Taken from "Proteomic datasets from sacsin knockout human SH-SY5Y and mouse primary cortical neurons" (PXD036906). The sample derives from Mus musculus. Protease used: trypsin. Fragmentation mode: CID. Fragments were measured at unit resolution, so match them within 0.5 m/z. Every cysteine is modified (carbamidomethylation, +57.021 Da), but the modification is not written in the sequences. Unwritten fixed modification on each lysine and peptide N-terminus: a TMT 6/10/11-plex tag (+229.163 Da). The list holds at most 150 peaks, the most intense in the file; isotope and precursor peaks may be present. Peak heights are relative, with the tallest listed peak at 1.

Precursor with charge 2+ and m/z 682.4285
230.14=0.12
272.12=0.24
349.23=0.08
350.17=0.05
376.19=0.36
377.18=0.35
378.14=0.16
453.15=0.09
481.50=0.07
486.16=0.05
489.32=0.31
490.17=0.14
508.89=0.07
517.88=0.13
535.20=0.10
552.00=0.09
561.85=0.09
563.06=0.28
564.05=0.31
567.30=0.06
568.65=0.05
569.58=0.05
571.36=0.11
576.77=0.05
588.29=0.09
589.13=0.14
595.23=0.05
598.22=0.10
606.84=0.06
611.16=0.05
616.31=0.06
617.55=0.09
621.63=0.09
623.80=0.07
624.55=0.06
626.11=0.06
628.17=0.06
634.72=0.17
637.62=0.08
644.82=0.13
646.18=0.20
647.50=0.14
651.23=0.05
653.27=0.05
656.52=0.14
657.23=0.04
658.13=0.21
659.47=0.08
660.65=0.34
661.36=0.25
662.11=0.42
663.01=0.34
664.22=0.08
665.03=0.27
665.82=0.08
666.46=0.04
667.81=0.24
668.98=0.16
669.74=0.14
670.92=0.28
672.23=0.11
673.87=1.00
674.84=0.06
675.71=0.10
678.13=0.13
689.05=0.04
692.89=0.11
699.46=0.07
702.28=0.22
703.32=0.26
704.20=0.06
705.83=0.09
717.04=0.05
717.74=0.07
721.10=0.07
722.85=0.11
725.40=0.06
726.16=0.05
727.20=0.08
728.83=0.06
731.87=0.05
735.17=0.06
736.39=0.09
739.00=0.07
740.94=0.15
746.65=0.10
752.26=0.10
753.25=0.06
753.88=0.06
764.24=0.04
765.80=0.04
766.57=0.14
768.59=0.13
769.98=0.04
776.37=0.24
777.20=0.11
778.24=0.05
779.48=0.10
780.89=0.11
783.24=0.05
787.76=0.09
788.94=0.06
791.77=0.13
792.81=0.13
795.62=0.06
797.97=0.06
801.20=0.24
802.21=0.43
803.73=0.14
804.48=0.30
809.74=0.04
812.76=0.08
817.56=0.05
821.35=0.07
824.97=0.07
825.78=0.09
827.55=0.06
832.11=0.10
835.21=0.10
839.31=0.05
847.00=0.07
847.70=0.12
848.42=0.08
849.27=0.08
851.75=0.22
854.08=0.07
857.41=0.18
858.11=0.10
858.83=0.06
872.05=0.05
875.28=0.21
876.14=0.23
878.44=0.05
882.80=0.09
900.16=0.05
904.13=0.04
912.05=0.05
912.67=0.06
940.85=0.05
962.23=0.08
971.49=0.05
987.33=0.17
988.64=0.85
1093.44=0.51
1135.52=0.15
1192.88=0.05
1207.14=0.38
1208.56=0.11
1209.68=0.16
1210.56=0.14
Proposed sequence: FWVNVIK (95%)
Mods: only the fixed ones
Chemical formula: C62[13C]8H108N12[15N]2O13
Mass error: -0.4 ppm
Explained intensity: 18%
Bond coverage: 5 of 6
Measured neutral mass: 1362.842 Da
Order not fixed by the main ion series: F1-W2
Annotation: 349.23 a1, 376.19 y1, 489.32 y2, 535.20 a2, 563.06 b2, 571.36 y3-NH3, 588.29 y3, 662.11 b3, 702.28 y4, 776.37 b4, 777.20 b4 13C, 857.41 b5-H2O, 875.28 b5, 971.49 b6-NH3, 988.64 b6